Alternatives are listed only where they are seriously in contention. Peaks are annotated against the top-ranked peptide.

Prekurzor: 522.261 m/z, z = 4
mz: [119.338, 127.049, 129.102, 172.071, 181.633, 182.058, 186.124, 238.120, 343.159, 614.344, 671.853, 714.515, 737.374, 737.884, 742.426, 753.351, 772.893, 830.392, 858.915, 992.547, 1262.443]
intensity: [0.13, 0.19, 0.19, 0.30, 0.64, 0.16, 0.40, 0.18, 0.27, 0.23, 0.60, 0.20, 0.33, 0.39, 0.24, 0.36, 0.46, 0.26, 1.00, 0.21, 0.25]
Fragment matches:
y7 742.426
y11(2+) 614.344
y12(2+) +D 671.853
y13(2+) +M 737.374
y14(2+) +A 772.893
y16(2+) +GD 858.915
a2 129.102
GN internal 172.071
VGDA internal 343.159
Sequences that fit: {"VGNVGDAMDIDKEVGRPGEK": "90%"}
PTMs: none
Theoretical neutral mass: 2085.0161 Da
Explained intensity: 52%
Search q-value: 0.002
Observed mass: 2085.015 Da

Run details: Sample organism: Arabidopsis thaliana. Experimental condition: genotype: DCS3 overexpression (HA tag); treatment: immunoprecipitation bait DCS3 (HA tag). Protease: trypsin. Instrument and fragmentation method: Orbitrap Fusion, HCD.